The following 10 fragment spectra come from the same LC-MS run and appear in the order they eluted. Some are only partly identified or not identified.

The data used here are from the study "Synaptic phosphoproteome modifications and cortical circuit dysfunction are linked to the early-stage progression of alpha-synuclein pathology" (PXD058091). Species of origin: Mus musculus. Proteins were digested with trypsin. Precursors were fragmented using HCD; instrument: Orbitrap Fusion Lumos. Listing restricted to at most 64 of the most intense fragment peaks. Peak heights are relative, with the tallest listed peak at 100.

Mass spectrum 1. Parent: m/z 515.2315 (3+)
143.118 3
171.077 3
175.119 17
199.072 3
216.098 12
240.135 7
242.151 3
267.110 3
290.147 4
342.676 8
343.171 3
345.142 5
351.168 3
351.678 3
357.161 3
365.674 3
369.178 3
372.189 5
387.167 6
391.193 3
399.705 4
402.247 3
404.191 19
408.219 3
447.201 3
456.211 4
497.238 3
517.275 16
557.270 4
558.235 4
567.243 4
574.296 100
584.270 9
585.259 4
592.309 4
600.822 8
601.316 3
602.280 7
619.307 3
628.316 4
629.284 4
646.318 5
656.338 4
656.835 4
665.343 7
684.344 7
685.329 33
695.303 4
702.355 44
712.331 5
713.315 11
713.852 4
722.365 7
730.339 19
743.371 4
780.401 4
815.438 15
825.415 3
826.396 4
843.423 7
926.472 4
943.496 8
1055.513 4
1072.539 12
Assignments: no ion series assigned
First choice: unidentified
Several fragments fit a peptide of similar m/z: TNEKEQLQGLNDR, 3+, precursor 515.59. Ions: y1 175.12, b2 216.10, y2 290.15, b3 345.14, y3 404.19, y4 517.28, y5 574.30, b5 602.28, y6 702.36, b6 730.34, y7 815.44, b7 843.42, y8 943.50, y9 1072.54

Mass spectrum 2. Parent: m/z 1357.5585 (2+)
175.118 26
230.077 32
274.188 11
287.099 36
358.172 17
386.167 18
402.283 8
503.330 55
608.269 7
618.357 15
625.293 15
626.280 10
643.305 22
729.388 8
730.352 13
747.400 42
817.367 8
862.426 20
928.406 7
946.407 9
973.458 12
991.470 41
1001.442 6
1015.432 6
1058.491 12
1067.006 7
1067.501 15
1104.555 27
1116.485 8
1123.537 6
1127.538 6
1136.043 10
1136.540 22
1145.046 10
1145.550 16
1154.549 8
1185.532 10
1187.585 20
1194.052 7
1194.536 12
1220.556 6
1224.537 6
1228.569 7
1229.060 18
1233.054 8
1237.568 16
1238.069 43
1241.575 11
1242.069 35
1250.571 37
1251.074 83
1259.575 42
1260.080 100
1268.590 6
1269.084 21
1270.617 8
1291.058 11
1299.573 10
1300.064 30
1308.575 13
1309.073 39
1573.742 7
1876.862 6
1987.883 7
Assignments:
  175.12 y1 +R
  274.19 y2 +V
  402.28 y3 +K
  503.33 y4 +T
  618.36 y5 +D
  747.40 y6 +E
  862.43 y7 +D
  991.47 y8 +E
  1104.56 y9 +I
  230.08 b2 +ND
  287.10 b3 +G
  386.17 b4 +V
  643.31 b6 +KE
  817.37 b8 +SS
  946.41 b9 +E
  729.39 y6-H2O
  973.46 y8-H2O
  1187.59 y10-H3PO4
  625.29 b6-H2O
  626.28 b6-NH3
  928.41 b9-H2O
  1015.43 b10-H3PO4
  1116.49 b11-H3PO4
  358.17 a4
  1308.58 parent-H3PO4 2+
  1309.07 parent-H3PO4 2+ isotope
First choice: NDGVKESSES(+79.97)TNTT(+79.97)IEDEDTKVR
Assignment confidence: doubtful
Alternative assignments: NDGVKESSEST(+79.97)NTT(+79.97)IEDEDTKVR (doubtful); NDGVKESSESTNT(+79.97)T(+79.97)IEDEDTKVR (doubtful); NDGVKESSES(+79.97)TNT(+79.97)TIEDEDTKVR (doubtful)
Organism: Mus musculus

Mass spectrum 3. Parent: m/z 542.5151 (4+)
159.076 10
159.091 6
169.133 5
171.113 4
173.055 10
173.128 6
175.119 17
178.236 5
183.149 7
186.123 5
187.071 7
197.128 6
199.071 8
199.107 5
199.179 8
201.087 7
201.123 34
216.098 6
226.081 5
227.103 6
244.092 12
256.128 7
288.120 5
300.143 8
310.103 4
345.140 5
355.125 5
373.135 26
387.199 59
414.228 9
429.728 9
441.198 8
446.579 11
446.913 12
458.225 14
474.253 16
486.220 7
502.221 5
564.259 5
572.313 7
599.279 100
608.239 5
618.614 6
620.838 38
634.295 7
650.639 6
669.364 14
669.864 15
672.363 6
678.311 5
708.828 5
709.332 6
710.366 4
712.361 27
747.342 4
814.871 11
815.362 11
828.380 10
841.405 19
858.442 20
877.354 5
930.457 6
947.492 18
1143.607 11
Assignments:
  175.12 y1 +R
  634.30 y5
  708.83 y11 2+
  814.87 y13 2+ +PD
  201.12 b2 +LS
  173.13 a2
  709.33 y11 2+ isotope
First choice: LSQPLPDHHEELHAEQMR
Assignment confidence: fairly confident
Organism: Mus musculus
Likely also present: DGAELPDPDR, 2+, precursor 542.75. Ions: b2 173.06, b3 244.09, b4 373.14, y3 387.20, b5 486.22, y4 502.22, y5 599.28, y6 712.36, y7 841.41

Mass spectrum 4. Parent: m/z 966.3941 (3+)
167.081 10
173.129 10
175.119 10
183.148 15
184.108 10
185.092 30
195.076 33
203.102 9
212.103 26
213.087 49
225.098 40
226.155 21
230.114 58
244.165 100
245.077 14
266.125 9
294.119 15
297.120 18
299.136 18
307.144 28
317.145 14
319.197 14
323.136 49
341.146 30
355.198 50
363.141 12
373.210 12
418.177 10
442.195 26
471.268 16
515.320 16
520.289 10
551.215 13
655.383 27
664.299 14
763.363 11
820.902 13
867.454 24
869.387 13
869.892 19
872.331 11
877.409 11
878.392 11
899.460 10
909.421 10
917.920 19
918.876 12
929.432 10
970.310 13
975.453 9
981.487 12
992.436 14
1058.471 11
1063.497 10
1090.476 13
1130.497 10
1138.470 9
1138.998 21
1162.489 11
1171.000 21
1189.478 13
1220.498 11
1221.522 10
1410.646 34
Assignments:
  244.17 y2 +PK
  373.21 y3 +E
  877.41 y7
  992.44 y8 +D
  226.16 y2-H2O
  355.20 y3-H2O
  1171.00 y20-NH3 2+
  213.09 b2-H2O
  341.15 b3-H2O
  442.20 b4-H3PO4
  203.10 a2
  520.29 PLATH internal
First choice: ETQT(+79.97)PLATHQSEEDEEDEEM(+15.99)VEPK
Assignment confidence: doubtful
Alternative assignments: ETQTPLATHQS(+79.97)EEDEEDEEM(+15.99)VEPK (doubtful); ET(+79.97)QTPLATHQSEEDEEDEEM(+15.99)VEPK (doubtful); ETQTPLAT(+79.97)HQSEEDEEDEEM(+15.99)VEPK (doubtful)

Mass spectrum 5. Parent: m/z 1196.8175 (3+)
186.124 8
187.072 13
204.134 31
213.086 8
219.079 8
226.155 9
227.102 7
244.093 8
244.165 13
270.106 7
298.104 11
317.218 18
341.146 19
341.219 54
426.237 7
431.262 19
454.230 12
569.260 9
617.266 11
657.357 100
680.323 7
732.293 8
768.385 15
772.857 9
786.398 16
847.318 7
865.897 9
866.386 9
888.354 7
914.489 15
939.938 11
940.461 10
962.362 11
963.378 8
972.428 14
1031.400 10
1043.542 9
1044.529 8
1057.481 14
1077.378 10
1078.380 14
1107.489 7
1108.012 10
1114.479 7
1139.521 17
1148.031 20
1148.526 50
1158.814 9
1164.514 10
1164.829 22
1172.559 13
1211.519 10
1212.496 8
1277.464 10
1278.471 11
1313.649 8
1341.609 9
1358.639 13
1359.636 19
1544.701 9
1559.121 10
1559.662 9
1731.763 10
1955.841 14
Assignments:
  204.13 y2 +GK
  317.22 y3 +L
  431.26 y4 +N
  657.36 y6 +PE
  786.40 y7 +E
  914.49 y8 +K
  1043.54 y9 +E
  1172.56 y10 +E
  1358.64 y12 +GE
  1544.70 y14 +GE
  772.86 y14 2+
  865.90 y16 2+ +GE
  617.27 b6
  732.29 b7 +D
  847.32 b8 +D
  962.36 b9 +D
  1077.38 b10 +D
  1277.46 b12 +AE
  186.12 y2-H2O
  768.39 y7-H2O
  1341.61 y12-NH3
  972.43 y18-NH3 2+
  1057.48 y20-NH3 2+
  1107.49 y21-H3PO4 2+
  1212.50 y22-NH3 2+
  219.08 a2
  187.07 DA internal
  227.10 EP internal
  244.09 QD internal
  341.15 PEN internal
  454.23 PENL internal
  1278.47 b12 isotope
  1359.64 y12 isotope
First choice: DMKGGQDDDDAET(+79.97)GLTEGEGEGEEEKEPENLGK
Assignment confidence: tentative
Alternative assignments: DMKGGQDDDDAETGLT(+79.97)EGEGEGEEEKEPENLGK (tentative)

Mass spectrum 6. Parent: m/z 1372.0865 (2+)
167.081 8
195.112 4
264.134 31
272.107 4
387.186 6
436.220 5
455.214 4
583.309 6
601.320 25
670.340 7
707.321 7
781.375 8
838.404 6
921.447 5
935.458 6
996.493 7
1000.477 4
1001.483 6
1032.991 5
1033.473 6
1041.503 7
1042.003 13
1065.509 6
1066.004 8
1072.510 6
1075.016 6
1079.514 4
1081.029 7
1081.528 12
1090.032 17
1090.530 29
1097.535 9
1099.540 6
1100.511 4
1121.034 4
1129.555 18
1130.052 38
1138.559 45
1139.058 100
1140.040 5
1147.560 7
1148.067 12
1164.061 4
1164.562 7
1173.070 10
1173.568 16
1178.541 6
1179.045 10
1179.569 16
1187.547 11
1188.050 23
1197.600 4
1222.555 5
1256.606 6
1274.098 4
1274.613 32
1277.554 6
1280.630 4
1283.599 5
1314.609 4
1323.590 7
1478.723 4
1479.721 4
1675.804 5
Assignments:
  601.32 y5
  1277.55 y10
  1187.55 y22 2+
  387.19 y3-H2O
  583.31 y5-H2O
  670.34 y6-H3PO4
  935.46 y8-H3PO4
  1179.57 y10-H3PO4
  1280.63 y11-H3PO4
  1033.47 y19-NH3 2+
  1041.50 y20-H3PO4 2+
  1090.03 y21-H3PO4 2+
  1138.56 y22-H3PO4 2+
  1178.54 y22-H2O 2+
  1179.05 y22-NH3 2+
  272.11 b3-H3PO4
  707.32 b8-H3PO4
  436.22 PPPSG internal
  455.21 PVEE internal
  1042.00 y20-H3PO4 2+ isotope
  1090.53 y21-H3PO4 2+ isotope
  1139.06 y22-H3PO4 2+ isotope
  1188.05 y22 2+ isotope
First choice: MAS(+79.97)PPPSGPPSAAHTPFHQS(+79.97)PVEEK
Assignment confidence: fairly confident
Organism: Mus musculus

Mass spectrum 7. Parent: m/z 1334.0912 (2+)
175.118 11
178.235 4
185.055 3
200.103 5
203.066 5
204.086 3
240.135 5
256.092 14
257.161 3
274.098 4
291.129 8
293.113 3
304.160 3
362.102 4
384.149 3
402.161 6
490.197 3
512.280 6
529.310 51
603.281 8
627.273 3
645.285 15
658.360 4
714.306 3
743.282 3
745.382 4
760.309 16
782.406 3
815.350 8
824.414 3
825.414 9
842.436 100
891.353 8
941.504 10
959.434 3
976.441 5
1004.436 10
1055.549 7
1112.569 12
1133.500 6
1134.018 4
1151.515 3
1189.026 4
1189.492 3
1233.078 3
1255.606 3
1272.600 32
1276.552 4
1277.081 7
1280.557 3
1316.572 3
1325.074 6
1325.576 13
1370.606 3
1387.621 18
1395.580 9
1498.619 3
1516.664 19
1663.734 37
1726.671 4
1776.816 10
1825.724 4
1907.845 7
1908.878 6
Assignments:
  175.12 y1 +R
  304.16 y2 +E
  529.31 y4 +PK
  658.36 y5 +E
  745.38 y6 +S
  842.44 y7 +P
  941.50 y8 +V
  1055.55 y9 +N
  1112.57 y10 +G
  1272.60 y11 +C(+57.02)
  1387.62 y12 +D
  1516.66 y13 +E
  1663.73 y14 +F
  1776.82 y15 +I
  1907.85 y16 +M
  1133.50 y19 2+ +KDD
  1276.55 y22 2+ +SAQ
  203.07 b2 +DS
  274.10 b3 +A
  402.16 b4 +Q
  645.29 b6 +KD
  760.31 b7 +D
  891.35 b8 +M
  1004.44 b9 +I
  1151.52 b10 +F
  1280.56 b11 +E
  1395.58 b12 +D
  1726.67 b15 +C(+57.02)GN
  1825.72 b16 +V
  512.28 y4-NH3
  824.41 y7-H2O
  825.41 y7-NH3
  1370.61 y12-NH3
  1189.03 y20-NH3 2+
  185.06 b2-H2O
  256.09 b3-H2O
  384.15 b4-H2O
  627.27 b6-H2O
  743.28 b7-NH3
  976.44 a9
  1325.07 parent-H2O 2+
  1325.58 parent-NH3 2+
  200.10 AQ internal
  257.16 QK internal
  362.10 DDM internal
  490.20 KDDM internal
First choice: DSAQKDDMIFEDC(+57.02)GNVPSEPKER
Assignment confidence: confident
Organism: Mus musculus

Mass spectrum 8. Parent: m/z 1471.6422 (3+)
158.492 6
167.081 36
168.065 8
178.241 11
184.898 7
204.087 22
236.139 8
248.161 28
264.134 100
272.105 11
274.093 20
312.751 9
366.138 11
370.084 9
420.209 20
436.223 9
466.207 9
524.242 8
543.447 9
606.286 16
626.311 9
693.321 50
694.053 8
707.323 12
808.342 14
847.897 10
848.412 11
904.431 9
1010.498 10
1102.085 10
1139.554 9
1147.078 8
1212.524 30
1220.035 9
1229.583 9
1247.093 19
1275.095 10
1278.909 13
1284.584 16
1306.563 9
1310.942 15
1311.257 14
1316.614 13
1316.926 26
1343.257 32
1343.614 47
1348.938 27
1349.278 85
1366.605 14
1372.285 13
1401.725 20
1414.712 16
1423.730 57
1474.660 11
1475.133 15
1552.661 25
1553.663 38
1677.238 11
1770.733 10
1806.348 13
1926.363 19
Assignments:
  248.16 y2 +TK
  420.21 y4 +GD
  606.29 y5 +W
  693.32 y6 +S
  808.34 y7 +D
  1212.52 y10 +FQE
  1552.66 y13 +PQD
  370.08 b3 +MAS(+79.97)
  1366.61 b26 2+
  272.11 b3-H3PO4
  466.21 b5-H3PO4
  707.32 b8-H3PO4
  1553.66 y13 isotope
First choice: MAS(+79.97)PPPSGPPSAAHTPFHQSPVEEKSEPQDFQEDSWGDTK
Assignment confidence: leaning
Alternative assignments: MASPPPSGPPSAAHT(+79.97)PFHQSPVEEKSEPQDFQEDSWGDTK (doubtful); MASPPPSGPPSAAHTPFHQS(+79.97)PVEEKSEPQDFQEDSWGDTK (doubtful)

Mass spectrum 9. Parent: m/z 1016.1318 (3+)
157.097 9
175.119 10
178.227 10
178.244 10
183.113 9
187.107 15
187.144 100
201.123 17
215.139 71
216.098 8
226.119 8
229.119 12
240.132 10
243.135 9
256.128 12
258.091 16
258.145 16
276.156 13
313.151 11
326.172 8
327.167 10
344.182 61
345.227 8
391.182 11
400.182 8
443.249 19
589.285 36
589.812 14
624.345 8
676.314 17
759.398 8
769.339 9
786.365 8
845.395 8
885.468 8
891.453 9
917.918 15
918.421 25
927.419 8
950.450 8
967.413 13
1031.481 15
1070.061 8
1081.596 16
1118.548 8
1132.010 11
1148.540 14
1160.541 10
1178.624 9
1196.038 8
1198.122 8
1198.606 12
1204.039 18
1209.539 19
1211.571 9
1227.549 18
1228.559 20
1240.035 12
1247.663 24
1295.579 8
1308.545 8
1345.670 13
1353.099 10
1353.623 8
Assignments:
  175.12 y1 +R
  589.29 y11 2+
  845.40 y17 2+
  1132.01 y22 2+
  1240.04 y24 2+ +SE
  1160.54 y11-NH3
  187.11 a2
  258.15 a3
First choice: DVAGPQSESDLEESGPAAEWSGDGSGSLRR
Assignment confidence: tentative

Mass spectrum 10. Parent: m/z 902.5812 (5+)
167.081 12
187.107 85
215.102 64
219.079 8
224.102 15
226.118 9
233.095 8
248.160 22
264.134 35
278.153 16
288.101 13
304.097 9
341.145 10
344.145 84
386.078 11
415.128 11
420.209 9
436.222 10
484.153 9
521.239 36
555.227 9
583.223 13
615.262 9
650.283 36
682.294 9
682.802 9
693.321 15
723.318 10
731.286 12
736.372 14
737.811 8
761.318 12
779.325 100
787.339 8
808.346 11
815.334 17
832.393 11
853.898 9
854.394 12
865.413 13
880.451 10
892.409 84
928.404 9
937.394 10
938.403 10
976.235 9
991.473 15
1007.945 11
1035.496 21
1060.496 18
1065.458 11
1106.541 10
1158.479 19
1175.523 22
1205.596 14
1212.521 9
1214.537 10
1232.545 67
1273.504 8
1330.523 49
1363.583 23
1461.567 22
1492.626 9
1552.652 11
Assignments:
  248.16 y2 +TK
  420.21 y4 +GD
  693.32 y6 +SW
  808.35 y7 +D
  937.39 y8 +E
  1065.46 y9 +Q
  1212.52 y10 +F
  1552.65 y13 +PQD
  928.40 y23 3+
  219.08 b2 +M(+15.99)A
  386.08 b3 +S(+79.97)
  288.10 b3-H3PO4
  723.32 b8-H3PO4
  938.40 y8 isotope
First choice: M(+15.99)AS(+79.97)PPPSGPPSAAHTPFHQS(+79.97)PVEEKSEPQDFQEDSWGDTK
Assignment confidence: tentative
Alternative assignments: M(+15.99)AS(+79.97)PPPSGPPSAAHTPFHQSPVEEKS(+79.97)EPQDFQEDSWGDTK (doubtful); M(+15.99)AS(+79.97)PPPSGPPSAAHT(+79.97)PFHQSPVEEKSEPQDFQEDSWGDTK (doubtful); M(+15.99)AS(+79.97)PPPSGPPS(+79.97)AAHTPFHQSPVEEKSEPQDFQEDSWGDTK (doubtful)
Organism: Mus musculus